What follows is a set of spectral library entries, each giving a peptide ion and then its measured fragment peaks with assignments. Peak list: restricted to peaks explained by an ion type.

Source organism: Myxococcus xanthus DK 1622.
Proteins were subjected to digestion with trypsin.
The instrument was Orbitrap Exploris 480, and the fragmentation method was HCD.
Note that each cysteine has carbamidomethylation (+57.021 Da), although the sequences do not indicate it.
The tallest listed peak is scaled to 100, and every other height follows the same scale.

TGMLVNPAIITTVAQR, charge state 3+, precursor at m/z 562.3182
282.18=10 [int PAI]; 290.12=15 [b3]; 303.18=7 [y2]; 357.19=15 [y3-NH3]; 374.22=23 [y3];
403.20=15 [b4]; 473.28=33 [y4]; 502.27=8 [b5]; 535.33=7 [y10 2+]; 574.33=73 [y5];
598.31=10 [b6-H2O]; 599.29=13 [b6-NH3]; 616.31=46 [b6]; 675.38=100 [y6]; 713.37=8 [b7];
767.37=11 [b8-NH3]; 784.41=28 [b8]; 788.46=59 [y7]; 897.49=25 [b9]; 901.54=41 [y8]
P(correct): 99%

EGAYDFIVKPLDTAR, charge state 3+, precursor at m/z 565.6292
261.16=8 [int FI]; 263.10=12 [int DF]; 279.10=14 [int YD]; 330.17=4 [int LDT]; 336.69=13 [y6 2+];
347.20=14 [y3]; 350.13=6 [int AYD]; 376.19=17 [int DFI]; 392.22=4 [y7-NH3 2+]; 400.74=20 [y7 2+];
403.16=9 [b4-H2O]; 426.17=6 [int YDF]; 450.27=8 [y8 2+]; 462.23=7 [y4]; 475.26=4 [int DFIV];
506.81=15 [y9 2+]; 518.19=24 [b5-H2O]; 575.32=10 [y5]; 580.35=43 [y10 2+]; 628.85=4 [y11-H2O 2+];
637.86=54 [y11 2+]; 665.26=9 [b6-H2O]; 672.37=100 [y6]; 719.39=16 [y12 2+]; 719.89=21 [y12 2+ 13C];
754.91=9 [y13 2+]; 800.46=25 [y7]; 899.53=23 [y8]; 1012.62=4 [y9]
P(correct): 99%

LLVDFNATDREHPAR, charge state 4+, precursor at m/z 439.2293
262.12=4 [int FN]; 263.10=18 [int DF]; 326.18=3 [y3-NH3]; 328.19=2 [int LVD]; 343.21=9 [y3];
383.21=15 [y6 2+]; 476.89=7 [y12 3+]; 480.27=6 [y4]; 491.25=19 [y8 2+]; 509.91=9 [y13 3+];
518.25=2 [y9-NH3 2+]; 526.77=25 [y9 2+]; 575.27=9 [y10-NH3 2+]; 583.79=39 [y10 2+]; 648.31=2 [y11-H2O 2+];
648.81=7 [y11-NH3 2+]; 657.32=65 [y11 2+]; 705.83=7 [y12-H2O 2+]; 706.32=14 [y12-NH3 2+]; 714.83=100 [y12 2+];
764.36=9 [y13 2+]
P(correct): 99%

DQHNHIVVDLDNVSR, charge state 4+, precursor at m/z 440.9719
251.15=11 [int HI]; 262.15=87 [y2]; 314.17=7 [int VVD]; 316.63=7 [b5 2+]; 361.22=22 [y3];
373.17=33 [b6 2+]; 422.71=50 [b7 2+]; 458.24=22 [y4-NH3]; 472.24=27 [b8 2+]; 475.26=30 [y4];
495.20=4 [b4]; 529.75=100 [b9 2+]; 573.26=24 [y5-NH3]; 586.30=4 [b10 2+]; 590.29=9 [y5];
604.26=3 [a5]; 632.25=23 [b5]; 643.81=10 [b11 2+]; 717.34=3 [a6]; 745.34=13 [b6];
844.40=12 [b7]; 943.47=5 [b8]; 1058.50=14 [b9]
P(correct): 99%